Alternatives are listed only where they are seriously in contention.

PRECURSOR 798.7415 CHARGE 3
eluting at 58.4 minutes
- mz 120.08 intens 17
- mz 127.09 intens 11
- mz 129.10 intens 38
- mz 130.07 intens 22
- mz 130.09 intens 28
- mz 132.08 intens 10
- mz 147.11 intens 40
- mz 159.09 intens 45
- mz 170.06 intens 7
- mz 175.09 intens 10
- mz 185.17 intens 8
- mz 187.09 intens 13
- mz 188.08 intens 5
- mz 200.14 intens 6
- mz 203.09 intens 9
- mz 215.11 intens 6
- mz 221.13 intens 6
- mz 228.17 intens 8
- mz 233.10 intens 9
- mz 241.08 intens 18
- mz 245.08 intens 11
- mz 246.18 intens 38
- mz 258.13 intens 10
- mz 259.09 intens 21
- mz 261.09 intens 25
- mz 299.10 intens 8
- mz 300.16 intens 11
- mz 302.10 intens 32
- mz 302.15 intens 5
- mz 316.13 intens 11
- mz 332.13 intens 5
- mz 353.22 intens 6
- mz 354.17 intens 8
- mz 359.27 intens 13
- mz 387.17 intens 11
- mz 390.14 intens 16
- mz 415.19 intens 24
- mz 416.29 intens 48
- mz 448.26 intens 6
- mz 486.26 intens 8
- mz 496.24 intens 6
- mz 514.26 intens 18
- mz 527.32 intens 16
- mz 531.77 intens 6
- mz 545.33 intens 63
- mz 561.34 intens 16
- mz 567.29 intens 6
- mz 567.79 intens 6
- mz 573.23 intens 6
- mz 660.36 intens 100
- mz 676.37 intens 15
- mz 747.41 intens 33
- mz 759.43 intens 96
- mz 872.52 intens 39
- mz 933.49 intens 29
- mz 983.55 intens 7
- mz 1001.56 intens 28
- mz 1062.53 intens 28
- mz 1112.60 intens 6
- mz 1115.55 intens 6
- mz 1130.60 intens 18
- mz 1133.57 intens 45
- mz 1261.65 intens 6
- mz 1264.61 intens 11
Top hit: KATFLDAWEAMEELVDEGLVK
Estimated probability: 99%
Modified residues: none; Theoretical neutral mass: 2393.1825 Da; Error: +8.4 ppm; Explained intensity: 87%; Bonds covered: 18 of 20; Precursor neutral mass: 2393.203 Da; Residues whose order the peaks leave open: K1-A2, T3-F4
Peak assignments: [(660.36, "y6"), (759.43, "y7"), (545.33, "y5"), (416.29, "y4"), (1133.57, "b10"), (159.09, "immonium W"), (147.11, "y1"), (872.52, "y8"), (129.10, "y1-H2O"), (246.18, "y2"), (747.41, "b7"), (302.10, "internal DEG"), (933.49, "b8"), (1001.56, "y9"), (130.09, "y1-NH3"), (1062.53, "b9"), (261.09, "internal ME"), (415.19, "internal DEGL"), (259.09, "internal EE"), (241.08, "internal EE-H2O"), (1130.60, "y10"), (120.08, "immonium F"), (527.32, "y5-H2O"), (390.14, "internal MEE"), (561.34, "b5"), (676.37, "b6"), (359.27, "y3"), (1264.61, "b11"), (316.13, "internal WE"), (300.16, "internal LDA"), (245.08, "internal DE"), (258.13, "internal AW"), (175.09, "internal AM-CO"), (203.09, "internal AM"), (233.10, "internal ME-CO"), (228.17, "y2-H2O"), (983.55, "y9-H2O"), (1115.55, "b10-H2O"), (1112.60, "y10-H2O"), (200.14, "b2"), (531.77, "b9^2"), (567.79, "b10^2 iso1"), (567.29, "b10^2"), (1261.65, "y11"), (448.26, "b4"), (215.11, "internal VD"), (332.13, "internal EAM")]

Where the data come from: Species sampled: Homo sapiens. The experiment used HCD for fragmentation.